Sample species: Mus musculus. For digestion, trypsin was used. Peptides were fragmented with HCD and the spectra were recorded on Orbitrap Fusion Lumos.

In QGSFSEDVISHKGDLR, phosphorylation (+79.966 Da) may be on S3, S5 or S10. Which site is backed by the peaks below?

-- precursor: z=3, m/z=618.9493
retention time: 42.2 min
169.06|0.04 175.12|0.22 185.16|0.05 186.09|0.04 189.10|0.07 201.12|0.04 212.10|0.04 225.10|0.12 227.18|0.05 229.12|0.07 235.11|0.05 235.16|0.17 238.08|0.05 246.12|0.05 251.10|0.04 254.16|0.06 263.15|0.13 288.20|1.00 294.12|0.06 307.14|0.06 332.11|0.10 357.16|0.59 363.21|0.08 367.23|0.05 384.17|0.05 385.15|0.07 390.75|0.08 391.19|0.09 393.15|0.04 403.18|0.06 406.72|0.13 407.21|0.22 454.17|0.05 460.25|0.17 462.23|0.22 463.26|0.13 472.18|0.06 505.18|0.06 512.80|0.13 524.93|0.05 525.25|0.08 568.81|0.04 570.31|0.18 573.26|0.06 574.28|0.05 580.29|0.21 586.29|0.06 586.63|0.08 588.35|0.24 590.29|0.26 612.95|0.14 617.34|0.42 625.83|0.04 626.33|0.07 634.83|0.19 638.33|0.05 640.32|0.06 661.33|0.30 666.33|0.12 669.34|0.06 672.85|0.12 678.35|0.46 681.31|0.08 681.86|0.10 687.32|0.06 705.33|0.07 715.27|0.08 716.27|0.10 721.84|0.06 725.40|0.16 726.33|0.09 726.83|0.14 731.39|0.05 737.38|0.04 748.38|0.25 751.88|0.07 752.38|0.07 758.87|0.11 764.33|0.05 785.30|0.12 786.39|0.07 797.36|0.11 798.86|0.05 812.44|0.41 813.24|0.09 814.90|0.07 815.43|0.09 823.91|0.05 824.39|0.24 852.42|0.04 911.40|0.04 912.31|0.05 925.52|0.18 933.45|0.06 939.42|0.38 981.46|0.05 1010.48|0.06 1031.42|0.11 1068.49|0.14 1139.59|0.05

With the modification at S3, the peptide reads QGS[+79.9663]FSEDVISHKGDLR. A modification at S3 accounts for y(12)²⁺ at 678.35 and y(13)²⁺ at 751.88, whereas one at S5 does not. What is seen for y(11)²⁺ at 634.83, y(12)²⁺ at 678.35 and y(7) at 812.44 fits S3 and does not fit S10.

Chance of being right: 98%
Annotation: y(1) +R 175.12, y(2) +L 288.20, y(4) +GD 460.25, y(5) +K 588.35, y(6) +H 725.40, y(6)²⁺ 363.21, y(7) +S 812.44, y(7)²⁺ 406.72, y(8) +I 925.52, y(8)²⁺ 463.26, y(9)²⁺ +V 512.80, y(10)²⁺ +D 570.31, y(11)²⁺ +E 634.83, y(12)²⁺ +S 678.35, y(13)²⁺ +F 751.88, b(2) +QG 186.09, y(11)-H2O²⁺ 625.83, y(12)-H2O²⁺ 669.34, y(14)-H3PO4²⁺ 786.39, y(15)-H3PO4²⁺ 814.90, b(2)-NH3 169.06, b(7)-H2O 813.24, b(8)-H2O 912.31, parent-H3PO4³⁺ 586.29, parent-H2O³⁺ 612.95, internal-SED 332.11, parent-H3PO4³⁺ isotope 586.63, y(11)-H2O²⁺ isotope 626.33, y(13)²⁺ isotope 752.38